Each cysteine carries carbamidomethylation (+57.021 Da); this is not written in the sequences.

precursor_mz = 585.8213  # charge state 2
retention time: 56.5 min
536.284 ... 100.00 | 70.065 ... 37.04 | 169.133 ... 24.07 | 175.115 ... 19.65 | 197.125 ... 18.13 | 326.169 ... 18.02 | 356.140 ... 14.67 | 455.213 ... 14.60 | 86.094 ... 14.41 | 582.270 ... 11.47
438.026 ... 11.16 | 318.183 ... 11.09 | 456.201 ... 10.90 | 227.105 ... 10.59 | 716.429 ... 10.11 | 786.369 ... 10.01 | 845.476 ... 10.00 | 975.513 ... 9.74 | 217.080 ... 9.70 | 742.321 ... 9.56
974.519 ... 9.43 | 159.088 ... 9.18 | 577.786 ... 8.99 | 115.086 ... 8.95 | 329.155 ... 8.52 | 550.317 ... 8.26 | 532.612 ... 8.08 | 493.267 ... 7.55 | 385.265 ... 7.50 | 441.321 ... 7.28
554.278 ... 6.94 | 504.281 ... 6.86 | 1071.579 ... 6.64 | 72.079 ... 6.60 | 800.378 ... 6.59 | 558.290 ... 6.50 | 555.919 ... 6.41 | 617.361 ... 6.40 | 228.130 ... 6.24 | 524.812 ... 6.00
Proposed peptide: VPEEVLESIR
Match confidence: almost certain, 99%
Modified residues: none; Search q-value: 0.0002; Protein match: Isocitrate dehydrogenase [NAD] regulatory subunit 1 (L484_006591, W9S8T8); Order not fixed by the main ion series: E7-R10
What each peak is: imm P at 70.065, imm V at 72.079, imm L/I at 86.094, a2 at 169.133, b2 at 197.125, internal-ES at 217.080, b3 at 326.169, b4 at 455.213, y4 at 504.281, y9 2+ at 536.284, b5 at 554.278, y5 at 617.361, y6 at 716.429, y7 at 845.476, y8 at 974.519, y9 at 1071.579

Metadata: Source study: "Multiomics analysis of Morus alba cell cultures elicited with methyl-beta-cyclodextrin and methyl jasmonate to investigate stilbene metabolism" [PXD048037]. Organism of origin: Morus alba. Sample conditions: material: suspension culture cells; extract: total protein, phenol extraction, tryptic digest. enzyme=trypsin. MS instrument: 6550 iFunnel Q-TOF LC/MS | fragmentation: CID.